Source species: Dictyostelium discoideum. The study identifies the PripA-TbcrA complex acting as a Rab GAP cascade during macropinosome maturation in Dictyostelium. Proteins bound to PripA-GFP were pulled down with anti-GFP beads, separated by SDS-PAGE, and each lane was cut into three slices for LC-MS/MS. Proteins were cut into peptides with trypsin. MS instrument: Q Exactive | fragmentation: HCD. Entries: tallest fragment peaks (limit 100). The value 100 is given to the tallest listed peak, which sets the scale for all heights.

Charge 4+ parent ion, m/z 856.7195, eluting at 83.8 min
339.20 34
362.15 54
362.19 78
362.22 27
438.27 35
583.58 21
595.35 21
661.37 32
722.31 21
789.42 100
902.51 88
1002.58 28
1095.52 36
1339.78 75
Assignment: FSQDPFPLYPGEVVIAQPVPLQVIQTNSALR [60%]
Measured neutral mass: 3422.849 Da
Ions assigned: internal PLQ at 339.20 | internal VPLQ at 438.27 | internal PGEVVI at 595.35 | y6 at 661.37 | y7 at 789.42 | y8 at 902.51 | b9 at 1095.52 | y12 at 1339.78